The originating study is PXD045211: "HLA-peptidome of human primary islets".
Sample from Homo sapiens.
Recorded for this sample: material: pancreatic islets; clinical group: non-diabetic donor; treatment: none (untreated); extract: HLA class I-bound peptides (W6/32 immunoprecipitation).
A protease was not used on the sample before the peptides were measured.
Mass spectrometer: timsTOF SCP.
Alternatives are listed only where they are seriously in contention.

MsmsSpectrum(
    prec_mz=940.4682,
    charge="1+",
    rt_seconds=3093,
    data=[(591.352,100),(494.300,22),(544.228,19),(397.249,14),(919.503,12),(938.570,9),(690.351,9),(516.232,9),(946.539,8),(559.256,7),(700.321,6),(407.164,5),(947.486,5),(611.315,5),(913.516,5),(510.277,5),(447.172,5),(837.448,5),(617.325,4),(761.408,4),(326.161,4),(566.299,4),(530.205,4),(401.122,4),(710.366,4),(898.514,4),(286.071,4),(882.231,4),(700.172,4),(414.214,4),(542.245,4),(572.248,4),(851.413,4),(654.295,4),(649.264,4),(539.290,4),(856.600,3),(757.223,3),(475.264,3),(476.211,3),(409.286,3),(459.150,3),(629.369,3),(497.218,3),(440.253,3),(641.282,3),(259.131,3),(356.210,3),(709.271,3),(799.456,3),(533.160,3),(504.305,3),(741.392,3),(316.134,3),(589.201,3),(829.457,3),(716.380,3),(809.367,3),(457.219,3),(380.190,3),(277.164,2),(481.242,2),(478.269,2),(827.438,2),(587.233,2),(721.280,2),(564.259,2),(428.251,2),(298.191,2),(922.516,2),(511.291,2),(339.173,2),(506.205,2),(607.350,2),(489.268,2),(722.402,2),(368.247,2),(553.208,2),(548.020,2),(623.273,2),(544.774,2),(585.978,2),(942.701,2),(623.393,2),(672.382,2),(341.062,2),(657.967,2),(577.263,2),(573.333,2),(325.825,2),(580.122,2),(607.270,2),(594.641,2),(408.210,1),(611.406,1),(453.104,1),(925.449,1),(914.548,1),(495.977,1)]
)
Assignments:
397.25  y4
447.17  b4
494.30  y5
516.23  a5
544.23  b5
591.35  y6
623.27  b6-H2O
641.28  b6
722.40  y7
809.37  b8
Peptide: SMMPPPPAL - 0.99
Chemical formula: C42H69N9O11S2 | Monoisotopic mass: 939.4558 Da | Mass error: +5.5 ppm | Intensity explained: 38% | Bonds covered: 6 of 8 | Source protein: Transcription factor 7-like 2 (TCF7L2, Q9NQB0) | Protein positions: 547-555 | Residues the ladder does not order: S1-M2, P7-A8